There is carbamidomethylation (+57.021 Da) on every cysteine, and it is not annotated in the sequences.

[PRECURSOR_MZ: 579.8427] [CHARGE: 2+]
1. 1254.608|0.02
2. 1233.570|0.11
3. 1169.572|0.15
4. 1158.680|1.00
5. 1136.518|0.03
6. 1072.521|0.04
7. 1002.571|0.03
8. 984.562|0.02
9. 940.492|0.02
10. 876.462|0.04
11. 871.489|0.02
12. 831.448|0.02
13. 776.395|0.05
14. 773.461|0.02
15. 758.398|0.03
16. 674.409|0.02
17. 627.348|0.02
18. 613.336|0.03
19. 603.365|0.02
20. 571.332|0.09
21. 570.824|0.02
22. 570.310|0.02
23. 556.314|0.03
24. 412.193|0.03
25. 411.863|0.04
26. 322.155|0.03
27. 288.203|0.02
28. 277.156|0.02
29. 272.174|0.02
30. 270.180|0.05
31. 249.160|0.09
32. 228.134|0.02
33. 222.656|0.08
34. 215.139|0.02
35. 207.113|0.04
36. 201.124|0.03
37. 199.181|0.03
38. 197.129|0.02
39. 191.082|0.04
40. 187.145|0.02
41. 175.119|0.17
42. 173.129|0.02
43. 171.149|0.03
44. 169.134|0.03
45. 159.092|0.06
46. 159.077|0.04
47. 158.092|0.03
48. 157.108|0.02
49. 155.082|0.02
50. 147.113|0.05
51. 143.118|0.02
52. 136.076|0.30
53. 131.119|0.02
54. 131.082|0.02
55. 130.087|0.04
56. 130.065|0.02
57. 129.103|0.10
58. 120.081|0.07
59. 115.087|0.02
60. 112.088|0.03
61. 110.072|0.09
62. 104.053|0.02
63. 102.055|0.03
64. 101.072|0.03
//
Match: RNTLAAMLIR (90%)
Calculated monoisotopic mass: 1157.6703 Da; Intensity explained: 42%; Cleavages seen: 7 of 9; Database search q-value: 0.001; Source protein: Bifunctional ligase/repressor BirA (birA, P06709); Precursor neutral mass: 1157.671 Da; Specificity: one end was not made by the enzyme; Stretches of unproven order: N2-L4
Assignments: imm. M at 104.053, imm. R-NH3 at 112.088, y1-H2O at 157.108, y1-NH3 at 158.092, y1 at 175.119, y2 at 288.203, b5 at 556.314, precursor-NH3 2+ at 571.332, y5 at 603.365, b6 at 627.348, y6 at 674.409, b7 at 758.398, b8 at 871.489, b9 at 984.562, y9 at 1002.571, precursor at 1158.680

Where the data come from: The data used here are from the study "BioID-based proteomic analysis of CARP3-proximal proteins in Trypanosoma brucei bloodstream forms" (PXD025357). The sample comes from Trypanosoma brucei. Recorded for this sample: material: cells; time: bloodstream form. The peptides result from digestion with trypsin. Which instrument? Q Exactive. These are deconvoluted peaks, so an ion of higher charge, the precursor included, can appear at its 1+ m/z.